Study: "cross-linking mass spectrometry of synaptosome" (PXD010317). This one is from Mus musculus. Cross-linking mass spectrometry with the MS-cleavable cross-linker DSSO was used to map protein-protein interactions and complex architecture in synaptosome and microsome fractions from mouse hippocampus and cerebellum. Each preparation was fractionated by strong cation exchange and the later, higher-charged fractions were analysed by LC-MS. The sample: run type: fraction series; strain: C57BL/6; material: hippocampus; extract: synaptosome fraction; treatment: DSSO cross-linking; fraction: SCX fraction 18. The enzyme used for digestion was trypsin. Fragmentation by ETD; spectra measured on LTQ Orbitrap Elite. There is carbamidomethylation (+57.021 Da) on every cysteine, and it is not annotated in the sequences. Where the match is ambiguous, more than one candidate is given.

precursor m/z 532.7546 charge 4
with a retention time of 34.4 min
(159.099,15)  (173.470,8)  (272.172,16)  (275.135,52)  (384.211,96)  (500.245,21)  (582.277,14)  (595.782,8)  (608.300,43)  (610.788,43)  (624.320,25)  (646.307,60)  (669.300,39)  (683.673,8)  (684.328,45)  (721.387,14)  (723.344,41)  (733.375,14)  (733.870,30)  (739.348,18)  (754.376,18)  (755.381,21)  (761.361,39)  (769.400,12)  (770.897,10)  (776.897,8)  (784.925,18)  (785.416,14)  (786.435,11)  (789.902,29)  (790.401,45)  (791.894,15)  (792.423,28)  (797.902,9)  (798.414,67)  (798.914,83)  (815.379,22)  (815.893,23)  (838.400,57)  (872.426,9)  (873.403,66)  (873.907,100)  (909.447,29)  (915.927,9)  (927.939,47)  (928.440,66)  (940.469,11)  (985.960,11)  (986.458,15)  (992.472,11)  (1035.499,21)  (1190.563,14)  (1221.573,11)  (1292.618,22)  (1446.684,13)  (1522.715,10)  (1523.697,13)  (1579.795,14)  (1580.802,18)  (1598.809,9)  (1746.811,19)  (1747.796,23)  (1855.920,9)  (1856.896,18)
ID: EQQPSPGPAGSHM(ox)AISHQPR
Confidence: near certain, 99%
Runners-up: -
Modified residues: oxidation on M13; Mass error: -1.1 ppm; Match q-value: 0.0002; Precursor neutral mass: 2126.989 Da; Order taken from the database: E1-Q2, Q3-P4, S5-P6, G7-P8, S11-H12, S16-H17, Q18-P19
Assignments:
873.907  c17(2+)+i
384.211  z3
873.403  c17(2+)
928.440  z18(2+)+i
646.307  z12(2+)
838.400  c8
275.135  c2
927.939  z18(2+)
684.328  c6
608.300  z5
610.788  z11(2+)
723.344  z14(2+)
669.300  c13(2+)
761.361  c15(2+)
909.447  c9
792.423  z7
624.320  y5
815.379  z16(2+)
1292.618  z12+H
500.245  c4
272.172  y2
159.099  z1
986.458  c19(2+)+i
721.387  z6
582.277  z10(2+)
1190.563  c12
1446.684  z14+H
985.960  c19(2+)
1221.573  z11+H
940.469  z8+H
595.782  c12(2+)